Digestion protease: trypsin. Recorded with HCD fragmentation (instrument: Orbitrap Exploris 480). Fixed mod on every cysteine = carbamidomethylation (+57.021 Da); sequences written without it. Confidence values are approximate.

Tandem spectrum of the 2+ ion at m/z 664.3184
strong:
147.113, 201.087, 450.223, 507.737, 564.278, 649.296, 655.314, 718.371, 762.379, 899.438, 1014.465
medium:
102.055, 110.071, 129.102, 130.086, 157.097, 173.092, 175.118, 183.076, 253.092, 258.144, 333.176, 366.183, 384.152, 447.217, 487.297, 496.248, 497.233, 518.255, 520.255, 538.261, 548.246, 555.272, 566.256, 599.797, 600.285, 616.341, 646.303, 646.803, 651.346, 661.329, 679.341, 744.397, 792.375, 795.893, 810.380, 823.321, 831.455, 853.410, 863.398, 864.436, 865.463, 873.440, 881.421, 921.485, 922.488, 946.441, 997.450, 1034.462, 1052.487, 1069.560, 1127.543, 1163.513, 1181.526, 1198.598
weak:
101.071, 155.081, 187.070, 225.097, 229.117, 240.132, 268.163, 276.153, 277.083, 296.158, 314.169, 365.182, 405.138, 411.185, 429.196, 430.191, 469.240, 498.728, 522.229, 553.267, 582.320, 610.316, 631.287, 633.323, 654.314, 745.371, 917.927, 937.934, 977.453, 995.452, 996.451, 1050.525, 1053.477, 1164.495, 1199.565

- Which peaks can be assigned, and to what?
  102.055 a1+
110.071 imm. H
129.102 y1-H2O+
130.086 y1-NH3+
147.113 y1+
173.092 a2+
183.076 b2-H2O+
187.070 internal-GE
201.087 b2+
225.097 internal-DH-CO
229.117 internal-ID
253.092 internal-DH
258.144 y2-H2O+
276.153 y2+
296.158 b3-H2O+
314.169 b3+
333.176 y3+
411.185 b4-H2O+
429.196 b4+
430.191 y4-NH3+
447.217 y4+
450.223 y8++
498.728 y9-H2O++
507.737 y9++
518.255 y5+
538.261 a5+
548.246 b5-H2O+
555.272 y10-H2O++
564.278 y10++
566.256 b5+
599.797 y11++
631.287 y6-H2O+
649.296 y6+
651.346 a6+
655.314 precursor-H2O++
661.329 b6-H2O+
679.341 b6+
762.379 y7+
792.375 b7-H2O+
810.380 b7+
881.421 b8+
899.438 y8+
977.453 b9-H2O+
995.452 b9+
996.451 y9-H2O+
997.450 y9-H2O+ isotope
1014.465 y9+
1034.462 b10-H2O+
1052.487 b10+
1127.543 y10+
1163.513 b11-H2O+
1164.495 b11-NH3+
1181.526 b11+

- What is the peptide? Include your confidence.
  EAIDHLMANGEK - 99%
Probable co-eluting peptide: VGEDGPTHEPVEQEAQIR [z=3] - b2+ 157.097, y1+ 175.118, y4+ 487.297, y5+ 616.341, y6+ 744.397, y7+ 873.440, y9+ 1069.560, y10+ 1198.598